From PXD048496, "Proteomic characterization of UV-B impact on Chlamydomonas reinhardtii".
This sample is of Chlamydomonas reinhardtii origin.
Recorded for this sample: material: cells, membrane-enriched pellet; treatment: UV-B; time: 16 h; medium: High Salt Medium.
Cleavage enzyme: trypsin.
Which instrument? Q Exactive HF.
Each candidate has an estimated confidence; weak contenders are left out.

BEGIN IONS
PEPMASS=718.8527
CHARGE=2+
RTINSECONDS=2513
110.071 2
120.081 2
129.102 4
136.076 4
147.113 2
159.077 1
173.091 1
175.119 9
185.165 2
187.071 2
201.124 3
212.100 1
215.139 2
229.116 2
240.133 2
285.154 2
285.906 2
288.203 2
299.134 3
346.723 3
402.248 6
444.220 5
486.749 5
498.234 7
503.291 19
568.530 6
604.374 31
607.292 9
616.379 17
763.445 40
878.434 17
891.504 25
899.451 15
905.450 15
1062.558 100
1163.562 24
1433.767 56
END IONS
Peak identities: 120.081 imm(F), 159.077 a2, 175.119 y1, 187.071 b2, 215.139 int LT, 288.203 y2, 402.248 y3, 503.291 y4, 616.379 y5, 763.445 y6, 891.504 y7, 1062.558 y9
What it could be:
#1 GEGMGNQFLTNIR (99%)
Precursor mass error: +2.1 ppm | Share of listed intensity explained: 50% | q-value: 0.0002 | Protein: Obg-like ATPase 1 (CHLRE_13g562150v5, A0A2K3CYZ7) | Taxon: Chlamydomonas reinhardtii | Precursor neutral mass: 1435.691 Da | Order not shown by the fragments: G1-E2, G3-M4, G5-N6